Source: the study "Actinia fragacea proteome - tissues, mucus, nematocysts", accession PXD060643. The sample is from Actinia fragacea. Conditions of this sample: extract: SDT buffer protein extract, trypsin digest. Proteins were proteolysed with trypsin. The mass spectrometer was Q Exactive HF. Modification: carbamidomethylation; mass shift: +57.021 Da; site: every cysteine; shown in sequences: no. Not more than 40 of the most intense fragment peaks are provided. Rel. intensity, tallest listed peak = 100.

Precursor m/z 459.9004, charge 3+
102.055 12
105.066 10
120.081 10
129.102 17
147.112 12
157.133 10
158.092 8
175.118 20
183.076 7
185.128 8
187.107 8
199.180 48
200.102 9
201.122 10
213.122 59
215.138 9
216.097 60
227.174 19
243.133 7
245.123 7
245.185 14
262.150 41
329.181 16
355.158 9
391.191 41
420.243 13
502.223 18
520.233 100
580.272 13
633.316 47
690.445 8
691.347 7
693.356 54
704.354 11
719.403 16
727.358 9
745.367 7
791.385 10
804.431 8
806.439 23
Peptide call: EKDLTSALEESR
Certainty: 99%
Molecular formula: C56H96N16O24
Monoisotopic mass: 1376.6783 Da
Precursor error: +0.7 ppm
Share of listed intensity explained: 46%
Backbone bonds with an ion: 7 of 11
Protein match: Rootletin-like isoform X1 (LOC116290534, A0A6P8HCS5)
Position in protein: 1409-1420
Residues the ladder does not order: E1-T5
What each peak is:
102.055 a1
157.133 internal-AL-CO
158.092 y1-NH3
175.118 y1
185.128 internal-AL
215.138 internal-LT
243.133 internal-LE
245.123 y2-NH3
262.150 y2
355.158 b3-H2O
391.191 y3
502.223 y4-H2O
520.233 y4
633.316 y5
704.354 y6
727.358 b7-H2O
745.367 b7
791.385 y7